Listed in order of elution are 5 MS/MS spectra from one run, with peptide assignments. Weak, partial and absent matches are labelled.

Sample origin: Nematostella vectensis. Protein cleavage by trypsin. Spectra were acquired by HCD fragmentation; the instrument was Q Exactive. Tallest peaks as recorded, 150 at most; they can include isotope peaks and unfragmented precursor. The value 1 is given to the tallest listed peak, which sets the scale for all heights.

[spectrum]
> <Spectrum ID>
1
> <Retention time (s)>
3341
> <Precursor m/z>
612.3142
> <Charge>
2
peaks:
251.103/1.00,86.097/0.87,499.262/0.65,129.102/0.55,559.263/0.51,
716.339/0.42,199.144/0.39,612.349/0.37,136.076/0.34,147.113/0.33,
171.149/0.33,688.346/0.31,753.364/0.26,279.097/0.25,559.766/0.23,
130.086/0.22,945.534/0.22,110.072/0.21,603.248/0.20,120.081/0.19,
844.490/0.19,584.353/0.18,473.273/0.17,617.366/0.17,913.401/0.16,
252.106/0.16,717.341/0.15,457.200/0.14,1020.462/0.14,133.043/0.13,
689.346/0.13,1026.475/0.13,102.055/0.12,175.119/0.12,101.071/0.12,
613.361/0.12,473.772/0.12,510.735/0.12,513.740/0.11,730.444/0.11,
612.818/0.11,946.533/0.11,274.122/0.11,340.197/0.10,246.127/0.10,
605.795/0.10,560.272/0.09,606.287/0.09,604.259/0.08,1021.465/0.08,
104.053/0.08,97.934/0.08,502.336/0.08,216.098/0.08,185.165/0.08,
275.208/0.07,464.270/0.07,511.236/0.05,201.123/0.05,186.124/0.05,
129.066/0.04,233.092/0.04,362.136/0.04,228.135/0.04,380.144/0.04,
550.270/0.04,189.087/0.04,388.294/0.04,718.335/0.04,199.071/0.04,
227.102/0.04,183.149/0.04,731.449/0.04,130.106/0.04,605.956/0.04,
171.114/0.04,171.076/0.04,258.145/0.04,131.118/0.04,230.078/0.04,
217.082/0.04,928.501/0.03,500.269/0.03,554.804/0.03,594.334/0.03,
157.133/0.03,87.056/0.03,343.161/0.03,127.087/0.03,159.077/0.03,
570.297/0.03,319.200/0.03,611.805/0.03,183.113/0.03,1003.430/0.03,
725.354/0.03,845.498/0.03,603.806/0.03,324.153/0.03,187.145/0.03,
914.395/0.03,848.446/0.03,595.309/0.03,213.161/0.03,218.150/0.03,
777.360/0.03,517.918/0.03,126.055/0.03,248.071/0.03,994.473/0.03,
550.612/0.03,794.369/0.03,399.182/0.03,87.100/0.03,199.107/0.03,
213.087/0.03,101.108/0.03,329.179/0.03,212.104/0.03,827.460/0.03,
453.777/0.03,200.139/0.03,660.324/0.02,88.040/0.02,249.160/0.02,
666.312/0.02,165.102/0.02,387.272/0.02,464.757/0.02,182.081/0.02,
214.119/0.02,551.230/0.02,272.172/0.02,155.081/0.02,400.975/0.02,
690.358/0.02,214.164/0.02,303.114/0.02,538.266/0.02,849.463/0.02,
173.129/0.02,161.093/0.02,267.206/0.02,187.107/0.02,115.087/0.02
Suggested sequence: DYTNLDNLKK, secure
Chemical formula: C53H86N14O19
Mass error: -4.5 ppm
Bonds covered: 9 of 9
Fragment annotation: 147.113 (y1); 275.208 (y2); 388.294 (y3); 502.336 (y4); 617.366 (y5); 730.444 (y6); 844.490 (y7); 945.534 (y8); 473.273 (y8++); 554.804 (y9++); 279.097 (b2); 380.144 (b3); 129.102 (y1-H2O); 130.086 (y1-NH3); 827.460 (y7-NH3); 928.501 (y8-NH3); 464.270 (y8-H2O++); 464.757 (y8-NH3++); 362.136 (b3-H2O); 88.040 (a1); 251.103 (a2); 603.806 (p-NH3++); 343.161 (internal-NLD); 86.097 (imm. L/I); 87.056 (imm. N); 101.108 (imm. K); 136.076 (imm. Y); 87.100 (imm. L/I iso1); 130.106 (y1-H2O iso1); 252.106 (a2 iso1); 473.772 (y8++ iso1); 731.449 (y6 iso1); 845.498 (y7 iso1); 946.533 (y8 iso1)

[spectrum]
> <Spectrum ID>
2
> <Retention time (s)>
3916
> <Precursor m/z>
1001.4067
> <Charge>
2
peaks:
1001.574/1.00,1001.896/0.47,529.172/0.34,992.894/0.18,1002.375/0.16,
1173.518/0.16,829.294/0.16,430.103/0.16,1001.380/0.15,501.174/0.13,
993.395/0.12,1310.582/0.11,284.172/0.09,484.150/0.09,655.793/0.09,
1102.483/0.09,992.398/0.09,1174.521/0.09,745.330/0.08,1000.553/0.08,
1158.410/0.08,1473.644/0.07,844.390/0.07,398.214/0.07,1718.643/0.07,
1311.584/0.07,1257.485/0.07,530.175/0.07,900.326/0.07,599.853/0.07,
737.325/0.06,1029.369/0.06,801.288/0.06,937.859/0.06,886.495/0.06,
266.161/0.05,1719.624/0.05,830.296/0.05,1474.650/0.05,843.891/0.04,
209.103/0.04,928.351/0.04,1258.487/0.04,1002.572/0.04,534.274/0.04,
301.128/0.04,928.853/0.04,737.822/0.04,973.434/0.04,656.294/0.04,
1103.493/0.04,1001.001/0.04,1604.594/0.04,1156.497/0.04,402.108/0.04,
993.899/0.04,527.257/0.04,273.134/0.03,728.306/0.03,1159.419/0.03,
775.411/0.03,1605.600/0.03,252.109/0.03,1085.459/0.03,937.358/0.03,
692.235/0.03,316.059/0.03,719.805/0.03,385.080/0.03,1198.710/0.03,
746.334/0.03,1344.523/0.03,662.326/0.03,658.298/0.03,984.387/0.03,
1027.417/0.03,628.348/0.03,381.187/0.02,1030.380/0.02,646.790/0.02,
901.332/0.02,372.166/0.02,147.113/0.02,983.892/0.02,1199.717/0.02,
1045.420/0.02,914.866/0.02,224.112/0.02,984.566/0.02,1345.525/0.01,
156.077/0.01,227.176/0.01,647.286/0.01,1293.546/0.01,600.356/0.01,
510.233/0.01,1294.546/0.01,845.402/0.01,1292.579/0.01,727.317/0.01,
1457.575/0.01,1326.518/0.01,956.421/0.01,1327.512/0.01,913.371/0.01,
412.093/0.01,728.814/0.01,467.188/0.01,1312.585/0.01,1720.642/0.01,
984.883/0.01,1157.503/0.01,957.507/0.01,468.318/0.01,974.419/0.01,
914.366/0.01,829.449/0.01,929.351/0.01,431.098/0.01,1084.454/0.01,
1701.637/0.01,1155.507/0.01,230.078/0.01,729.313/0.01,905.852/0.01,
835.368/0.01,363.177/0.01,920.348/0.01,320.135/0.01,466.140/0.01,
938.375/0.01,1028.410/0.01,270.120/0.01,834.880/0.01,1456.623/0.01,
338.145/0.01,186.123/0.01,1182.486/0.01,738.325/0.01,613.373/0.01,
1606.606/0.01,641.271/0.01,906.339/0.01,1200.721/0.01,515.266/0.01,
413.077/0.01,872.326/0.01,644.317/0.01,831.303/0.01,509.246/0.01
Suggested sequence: C(+39.99)GDNVYHAEEVSMENHK, favoured
Fragment annotation: 147.113 (y1); 284.172 (y2); 398.214 (y3); 527.257 (y4); 658.298 (y5); 745.330 (y6); 844.390 (y7); 973.434 (y8); 1102.483 (y9); 1173.518 (y10); 1310.582 (y11); 655.793 (y11++); 1473.644 (y12); 737.325 (y12++); 316.059 (b3); 430.103 (b4); 529.172 (b5); 692.235 (b6); 829.294 (b7); 900.326 (b8); 1029.369 (b9); 1158.410 (b10); 1257.485 (b11); 1344.523 (b12); 1604.594 (b14); 1718.643 (b15); 928.351 (b16++); 266.161 (y2-H2O); 381.187 (y3-NH3); 509.246 (y4-H2O); 510.233 (y4-NH3); 641.271 (y5-NH3); 727.317 (y6-H2O); 728.306 (y6-NH3); 956.421 (y8-NH3); 1085.459 (y9-NH3); 1155.507 (y10-H2O); 1156.497 (y10-NH3); 1292.579 (y11-H2O); 1293.546 (y11-NH3); 646.790 (y11-H2O++); 1456.623 (y12-NH3); 834.880 (y14-H2O++); 835.368 (y14-NH3++); 412.093 (b4-H2O); 413.077 (b4-NH3); 402.108 (a4); 501.174 (a5); 1001.380 (a9); 992.398 (p-H2O++); 992.894 (p-NH3++); 209.103 (internal-HA); 224.112 (internal-NH-CO); 230.078 (internal-DN); 252.109 (internal-NH); 273.134 (internal-YH-CO); 301.128 (internal-YH); 320.135 (internal-HAE-H2O); 338.145 (internal-HAE); 372.166 (internal-YHA); 467.188 (internal-HAEE); 530.175 (b5 iso1); 647.286 (y11-H2O++ iso1); 656.294 (y11++ iso1); 729.313 (y6-NH3 iso1); 737.822 (y12++ iso1); 738.325 (y12++ iso2); 746.334 (y6 iso1); 830.296 (b7 iso1); 831.303 (b7 iso2); 901.332 (b8 iso1); 928.853 (b16++ iso1); 929.351 (b16++ iso2); 993.395 (p-NH3++ iso1); 993.899 (p-NH3++ iso2); 1002.375 (a9 iso1); 1030.380 (b9 iso1); 1103.493 (y9 iso1); 1157.503 (y10-NH3 iso1); 1159.419 (b10 iso1); 1174.521 (y10 iso1); 1258.487 (b11 iso1); 1294.546 (y11-NH3 iso1); 1311.584 (y11 iso1); 1312.585 (y11 iso2); 1345.525 (b12 iso1); 1474.650 (y12 iso1); 1605.600 (b14 iso1); 1606.606 (b14 iso2)

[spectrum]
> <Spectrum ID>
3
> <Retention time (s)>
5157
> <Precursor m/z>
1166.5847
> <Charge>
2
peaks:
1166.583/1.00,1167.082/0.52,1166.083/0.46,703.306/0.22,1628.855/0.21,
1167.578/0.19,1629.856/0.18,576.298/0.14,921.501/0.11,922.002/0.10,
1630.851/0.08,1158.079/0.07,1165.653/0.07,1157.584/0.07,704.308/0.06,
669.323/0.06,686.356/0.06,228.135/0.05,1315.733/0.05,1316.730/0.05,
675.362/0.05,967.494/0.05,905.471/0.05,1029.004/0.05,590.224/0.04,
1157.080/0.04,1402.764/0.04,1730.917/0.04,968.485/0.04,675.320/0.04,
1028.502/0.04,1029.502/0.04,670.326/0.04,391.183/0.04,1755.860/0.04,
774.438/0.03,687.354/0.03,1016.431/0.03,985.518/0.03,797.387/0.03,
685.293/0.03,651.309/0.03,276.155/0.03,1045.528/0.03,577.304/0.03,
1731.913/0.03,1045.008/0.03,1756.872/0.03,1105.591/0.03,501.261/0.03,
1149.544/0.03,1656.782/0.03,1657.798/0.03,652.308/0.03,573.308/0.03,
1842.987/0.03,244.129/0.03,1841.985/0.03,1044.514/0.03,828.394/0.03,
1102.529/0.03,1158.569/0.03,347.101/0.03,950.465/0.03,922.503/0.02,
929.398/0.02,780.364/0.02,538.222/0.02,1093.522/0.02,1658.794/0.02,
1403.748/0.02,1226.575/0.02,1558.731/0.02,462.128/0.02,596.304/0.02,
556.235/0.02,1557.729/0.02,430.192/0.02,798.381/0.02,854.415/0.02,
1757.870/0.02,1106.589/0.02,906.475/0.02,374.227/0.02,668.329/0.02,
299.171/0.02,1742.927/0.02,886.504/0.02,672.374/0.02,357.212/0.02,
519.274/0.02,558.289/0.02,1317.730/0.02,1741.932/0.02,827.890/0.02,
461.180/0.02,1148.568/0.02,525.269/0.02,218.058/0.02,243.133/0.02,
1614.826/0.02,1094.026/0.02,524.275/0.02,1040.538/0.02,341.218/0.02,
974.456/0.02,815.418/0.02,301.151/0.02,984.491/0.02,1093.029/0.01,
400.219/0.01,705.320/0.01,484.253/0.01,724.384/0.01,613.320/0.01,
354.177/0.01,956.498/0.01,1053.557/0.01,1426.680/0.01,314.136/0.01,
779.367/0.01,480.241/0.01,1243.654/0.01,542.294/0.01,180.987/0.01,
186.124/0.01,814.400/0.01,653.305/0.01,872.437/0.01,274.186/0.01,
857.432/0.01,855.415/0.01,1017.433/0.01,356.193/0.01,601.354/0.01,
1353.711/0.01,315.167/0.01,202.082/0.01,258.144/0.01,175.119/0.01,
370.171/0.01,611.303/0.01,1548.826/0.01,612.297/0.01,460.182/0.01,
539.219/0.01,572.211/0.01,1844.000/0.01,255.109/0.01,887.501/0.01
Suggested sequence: KDGC(+57.02)ELPESPISIMVVGKDEK at M+1, secure
Chemical formula: C99H167N25O35S2
Bonds covered: 16 of 20
Fragment annotation: 276.155 (y2); 391.183 (y3); 519.274 (y4); 576.298 (y5); 675.362 (y6); 774.438 (y7); 905.471 (y8); 1105.591 (y10); 1315.733 (y12); 1402.764 (y13); 1628.855 (y15); 1741.932 (y16); 1044.514 (y19++); 244.129 (b2); 301.151 (b3); 461.180 (b4); 590.224 (b5); 703.306 (b6); 929.398 (b8); 1016.431 (b9); 1226.575 (b11); 1426.680 (b13); 1557.729 (b14); 779.367 (b14++); 1656.782 (b15); 1755.860 (b16); 1028.502 (b19++); 1093.029 (b20++); 258.144 (y2-H2O); 501.261 (y4-H2O); 558.289 (y5-H2O); 1093.522 (y20-NH3++); 572.211 (b5-H2O); 685.293 (b6-H2O); 705.320 (b13-NH3++); 1157.080 (p-H2O++); 1157.584 (p-NH3++); 1166.083 (p++); 186.124 (internal-GK); 218.058 (internal-GC(+57.02)); 243.133 (internal-EL); 314.136 (internal-PES); 347.101 (internal-GC(+57.02)E); 400.219 (internal-VGKD); 430.192 (internal-GKDE); 460.182 (internal-GC(+57.02)EL); 462.128 (internal-DGC(+57.02)E); 611.303 (internal-PESPIS); 577.304 (y5 iso1); 704.308 (b6 iso1); 906.475 (y8 iso1); 1017.433 (b9 iso1); 1029.004 (b19++ iso1); 1029.502 (b19++ iso2); 1045.008 (y19++ iso1); 1094.026 (y20-NH3++ iso1); 1106.589 (y10 iso1); 1158.079 (p-NH3++ iso1); 1166.583 (p++ iso1); 1167.082 (p++ iso2); 1167.578 (p++ iso3); 1316.730 (y12 iso1); 1317.730 (y12 iso2); 1558.731 (b14 iso1); 1629.856 (y15 iso1); 1630.851 (y15 iso2); 1657.798 (b15 iso1); 1658.794 (b15 iso2); 1742.927 (y16 iso1); 1756.872 (b16 iso1); 1757.870 (b16 iso2)

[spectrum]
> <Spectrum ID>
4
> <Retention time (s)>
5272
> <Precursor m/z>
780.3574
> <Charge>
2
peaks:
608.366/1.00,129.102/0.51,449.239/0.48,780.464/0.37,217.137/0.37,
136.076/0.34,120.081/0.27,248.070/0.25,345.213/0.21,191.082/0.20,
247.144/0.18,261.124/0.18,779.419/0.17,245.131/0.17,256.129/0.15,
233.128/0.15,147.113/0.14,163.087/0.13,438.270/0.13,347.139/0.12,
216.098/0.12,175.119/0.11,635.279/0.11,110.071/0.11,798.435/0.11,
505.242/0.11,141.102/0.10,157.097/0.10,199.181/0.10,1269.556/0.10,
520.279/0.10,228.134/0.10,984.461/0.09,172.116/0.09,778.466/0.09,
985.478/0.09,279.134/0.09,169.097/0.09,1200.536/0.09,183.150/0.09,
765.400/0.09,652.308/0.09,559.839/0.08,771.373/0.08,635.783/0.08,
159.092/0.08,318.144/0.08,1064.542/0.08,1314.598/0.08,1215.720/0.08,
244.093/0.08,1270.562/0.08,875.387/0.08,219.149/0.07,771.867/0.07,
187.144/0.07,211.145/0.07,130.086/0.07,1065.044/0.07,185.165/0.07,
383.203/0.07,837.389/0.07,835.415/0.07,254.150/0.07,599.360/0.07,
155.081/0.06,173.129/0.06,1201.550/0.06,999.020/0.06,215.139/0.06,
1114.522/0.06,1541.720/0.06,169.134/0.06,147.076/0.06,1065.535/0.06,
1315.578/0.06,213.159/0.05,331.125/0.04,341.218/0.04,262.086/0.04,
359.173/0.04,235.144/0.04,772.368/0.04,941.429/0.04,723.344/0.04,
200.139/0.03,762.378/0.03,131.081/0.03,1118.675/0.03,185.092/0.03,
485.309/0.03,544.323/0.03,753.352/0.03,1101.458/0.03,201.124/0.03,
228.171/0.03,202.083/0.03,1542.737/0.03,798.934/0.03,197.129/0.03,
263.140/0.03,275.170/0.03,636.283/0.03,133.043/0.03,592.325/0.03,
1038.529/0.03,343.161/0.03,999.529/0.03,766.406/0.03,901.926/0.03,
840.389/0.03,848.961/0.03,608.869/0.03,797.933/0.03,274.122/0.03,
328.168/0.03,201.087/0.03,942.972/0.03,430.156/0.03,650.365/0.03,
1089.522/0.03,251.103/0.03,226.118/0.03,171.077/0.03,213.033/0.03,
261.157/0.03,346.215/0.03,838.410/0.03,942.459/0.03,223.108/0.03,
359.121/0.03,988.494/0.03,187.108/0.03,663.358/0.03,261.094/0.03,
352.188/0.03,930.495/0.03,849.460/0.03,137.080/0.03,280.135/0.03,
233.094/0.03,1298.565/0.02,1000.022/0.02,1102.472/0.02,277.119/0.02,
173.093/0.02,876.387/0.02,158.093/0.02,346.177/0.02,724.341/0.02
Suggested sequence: MLNSEFNAFC(+57.02)PTK at M+1, secure
Chemical formula: C68H103N17O21S2
Bonds covered: 9 of 12
Fragment annotation: 147.113 (y1); 345.213 (y3); 505.242 (y4); 652.308 (y5); 723.344 (y6); 837.389 (y7); 984.461 (y8); 1200.536 (y10); 1314.598 (y11); 245.131 (b2); 359.173 (b3); 129.102 (y1-H2O); 130.086 (y1-NH3); 635.279 (y5-NH3); 217.137 (a2); 120.081 (imm. F); 133.043 (imm. C(cam)); 346.215 (y3 iso1); 636.283 (y5-NH3 iso1); 724.341 (y6 iso1); 1201.550 (y10 iso1)

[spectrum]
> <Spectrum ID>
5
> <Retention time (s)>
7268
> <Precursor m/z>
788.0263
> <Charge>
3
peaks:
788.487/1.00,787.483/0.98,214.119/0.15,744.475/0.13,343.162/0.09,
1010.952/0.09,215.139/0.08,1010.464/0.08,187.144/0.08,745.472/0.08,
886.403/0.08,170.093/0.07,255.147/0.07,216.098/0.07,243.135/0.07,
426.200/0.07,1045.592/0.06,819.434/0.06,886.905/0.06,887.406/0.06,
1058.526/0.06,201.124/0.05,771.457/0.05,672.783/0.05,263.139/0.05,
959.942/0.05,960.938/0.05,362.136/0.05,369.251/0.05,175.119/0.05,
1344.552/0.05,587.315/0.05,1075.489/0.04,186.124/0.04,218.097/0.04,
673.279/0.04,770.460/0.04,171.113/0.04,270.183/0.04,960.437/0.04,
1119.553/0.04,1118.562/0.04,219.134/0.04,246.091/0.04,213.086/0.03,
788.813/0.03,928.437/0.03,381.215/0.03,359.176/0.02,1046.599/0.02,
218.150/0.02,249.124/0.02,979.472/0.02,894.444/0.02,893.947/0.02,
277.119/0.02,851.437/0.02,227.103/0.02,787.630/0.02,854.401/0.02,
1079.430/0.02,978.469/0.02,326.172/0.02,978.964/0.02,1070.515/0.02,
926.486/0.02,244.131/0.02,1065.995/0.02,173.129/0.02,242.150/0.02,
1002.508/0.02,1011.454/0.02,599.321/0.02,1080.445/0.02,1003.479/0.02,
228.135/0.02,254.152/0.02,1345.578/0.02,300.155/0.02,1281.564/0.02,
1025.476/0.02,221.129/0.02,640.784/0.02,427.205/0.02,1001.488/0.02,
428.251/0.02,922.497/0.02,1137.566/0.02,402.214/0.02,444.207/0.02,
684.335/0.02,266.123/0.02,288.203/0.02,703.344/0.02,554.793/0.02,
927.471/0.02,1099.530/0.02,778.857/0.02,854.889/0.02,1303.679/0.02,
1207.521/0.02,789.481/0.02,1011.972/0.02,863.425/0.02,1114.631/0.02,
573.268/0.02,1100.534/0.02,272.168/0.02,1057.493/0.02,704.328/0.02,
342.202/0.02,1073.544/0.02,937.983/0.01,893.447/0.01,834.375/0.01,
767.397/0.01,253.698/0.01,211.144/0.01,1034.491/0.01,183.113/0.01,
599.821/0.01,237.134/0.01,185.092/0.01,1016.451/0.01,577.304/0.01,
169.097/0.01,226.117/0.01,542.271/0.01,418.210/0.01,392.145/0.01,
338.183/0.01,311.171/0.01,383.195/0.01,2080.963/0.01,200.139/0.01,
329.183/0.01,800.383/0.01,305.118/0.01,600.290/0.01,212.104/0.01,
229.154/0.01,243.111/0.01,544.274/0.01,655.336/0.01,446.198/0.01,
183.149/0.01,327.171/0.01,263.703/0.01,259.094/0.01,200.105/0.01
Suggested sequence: (+43.01)-GLETFSQIVHQSEDGM(+15.99)YYAK, uncertain
Fragment annotation: 218.150 (y2); 381.215 (y3); 544.274 (y4); 1079.430 (y9); 1344.552 (y11); 672.783 (y11++); 778.857 (y13++); 886.403 (y15++); 959.942 (y16++); 1010.464 (y17++); 214.119 (b2); 343.162 (b3); 444.207 (b4); 200.139 (y2-H2O); 201.124 (y2-NH3); 684.335 (y6-CH4SO); 640.784 (y11-CH4SO++); 834.375 (y14-NH3++); 854.401 (y15-CH4SO++); 426.200 (b4-H2O); 573.268 (b5-H2O); 1001.488 (b9-NH3); 1137.566 (b10-H2O); 186.124 (a2); 311.171 (internal-SQI-H2O); 329.183 (internal-SQI); 428.251 (internal-SQIV); 427.205 (b4-H2O iso1); 673.279 (y11++ iso1); 886.905 (y15++ iso1); 887.406 (y15++ iso2); 960.437 (y16++ iso1); 960.938 (y16++ iso2)